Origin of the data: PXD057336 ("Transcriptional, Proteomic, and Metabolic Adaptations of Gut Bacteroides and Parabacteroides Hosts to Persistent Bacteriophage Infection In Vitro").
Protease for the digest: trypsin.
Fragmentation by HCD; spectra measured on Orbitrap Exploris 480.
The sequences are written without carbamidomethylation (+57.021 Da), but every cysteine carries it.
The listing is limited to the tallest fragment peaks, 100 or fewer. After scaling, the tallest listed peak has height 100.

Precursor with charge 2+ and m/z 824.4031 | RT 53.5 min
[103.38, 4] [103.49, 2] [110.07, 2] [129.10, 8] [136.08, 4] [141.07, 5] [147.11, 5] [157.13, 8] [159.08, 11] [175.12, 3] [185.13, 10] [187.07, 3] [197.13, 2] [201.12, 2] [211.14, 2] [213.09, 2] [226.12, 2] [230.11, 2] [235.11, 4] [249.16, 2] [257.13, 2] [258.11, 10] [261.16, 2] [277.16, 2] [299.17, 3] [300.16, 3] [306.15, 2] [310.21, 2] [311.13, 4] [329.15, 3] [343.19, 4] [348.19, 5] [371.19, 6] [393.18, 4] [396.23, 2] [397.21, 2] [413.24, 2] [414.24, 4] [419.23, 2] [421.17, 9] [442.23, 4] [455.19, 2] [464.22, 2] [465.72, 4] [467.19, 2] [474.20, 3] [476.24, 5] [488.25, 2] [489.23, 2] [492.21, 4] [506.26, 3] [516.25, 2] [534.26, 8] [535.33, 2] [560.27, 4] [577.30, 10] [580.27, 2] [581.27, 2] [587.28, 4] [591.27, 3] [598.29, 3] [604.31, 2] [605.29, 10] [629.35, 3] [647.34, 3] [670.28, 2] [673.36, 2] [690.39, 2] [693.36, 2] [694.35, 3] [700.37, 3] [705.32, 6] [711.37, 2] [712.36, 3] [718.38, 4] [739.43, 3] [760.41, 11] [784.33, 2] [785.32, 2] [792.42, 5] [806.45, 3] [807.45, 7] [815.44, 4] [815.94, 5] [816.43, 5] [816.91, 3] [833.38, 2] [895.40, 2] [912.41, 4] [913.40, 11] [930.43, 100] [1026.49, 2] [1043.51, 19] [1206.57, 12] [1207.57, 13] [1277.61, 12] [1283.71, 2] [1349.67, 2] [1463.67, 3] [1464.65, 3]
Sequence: LAN[+0.9840]AAYIPQNDNTNK
Match probability: 0.98
Alternatives: n/a
Chemical formula: C70H110N20O26; Calculated monoisotopic mass: 1646.7900 Da; Error: +1.0 ppm; Bonds covered: 12 of 14
Assignments: 930.43 (y8); 1043.51 (y9); 1207.57 (y10+i); 1277.61 (y11); 1206.57 (y10); 913.40 (y8-NH3); 159.08 (int(AN[+0.9840]-CO)); 605.29 (b6); 258.11 (int(AN[+0.9840]A)); 185.13 (b2); 577.30 (a6); 421.17 (int(N[+0.9840]AAY)); 157.13 (a2); 129.10 (y1-H2O); 371.19 (b4); 705.32 (y6); 348.19 (int(AYI)); 476.24 (y4); 147.11 (y1); 912.41 (y8-H2O); 587.28 (b6-H2O); 235.11 (int(AY)); 815.44 (b8); 465.72 (y8^2); 718.38 (b7); 442.23 (b5); 136.08 (imm. Y); 187.07 (int(AN[+0.9840])); 300.16 (b3); 591.27 (y5); 329.15 (int(AN[+0.9840]AA)); 700.37 (b7-H2O); 1463.67 (y13); 306.15 (int(AAY)); 211.14 (int(IP)); 690.39 (a7); 419.23 (int(AAYI)); 455.19 (int(PQND)); 833.38 (y7); 226.12 (int(PQ)); 249.16 (int(YI-CO)); 261.16 (y2); 1026.49 (y9-NH3); 670.28 (int(PQNDNT)); 277.16 (int(YI))